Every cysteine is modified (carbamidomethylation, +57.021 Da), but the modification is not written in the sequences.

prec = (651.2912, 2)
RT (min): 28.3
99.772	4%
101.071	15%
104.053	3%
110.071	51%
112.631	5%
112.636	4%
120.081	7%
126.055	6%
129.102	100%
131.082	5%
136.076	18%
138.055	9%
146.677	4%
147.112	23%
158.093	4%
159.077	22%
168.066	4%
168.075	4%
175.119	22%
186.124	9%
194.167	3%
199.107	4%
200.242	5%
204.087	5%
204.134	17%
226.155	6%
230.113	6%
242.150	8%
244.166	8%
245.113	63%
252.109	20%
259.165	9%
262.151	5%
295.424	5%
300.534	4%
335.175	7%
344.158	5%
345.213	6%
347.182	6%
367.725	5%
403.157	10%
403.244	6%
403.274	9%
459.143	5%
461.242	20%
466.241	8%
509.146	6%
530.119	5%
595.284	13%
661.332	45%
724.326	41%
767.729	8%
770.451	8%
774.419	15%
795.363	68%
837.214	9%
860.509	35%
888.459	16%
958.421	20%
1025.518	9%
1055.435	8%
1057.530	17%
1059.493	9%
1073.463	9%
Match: TGANYAEEYQR (prob. 99%)
Calculated mass: 1300.5684 Da; Mass error: -0.4 ppm; Share of listed intensity explained: 28%; Neutral mass: 1300.568 Da; Stretches of unproven order: T1-G2, Y9-Q10
Peak identities: y1 +R at 175.119, y3 +YQ at 466.241, y4 +E at 595.284, y5 +E at 724.326, y6 +A at 795.363, y7 +Y at 958.421, b2 +TG at 159.077, b3 +A at 230.113, b4 +N at 344.158, y1-NH3 at 158.093, y8-NH3 at 1055.435, a2 at 131.082, imm Q at 101.071, imm Y at 136.076

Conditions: The material is from Schistosoma mansoni. Recorded for this sample: material: esophageal fragment; time: adult, 45 days after mouse infection. Protease for the digest: trypsin.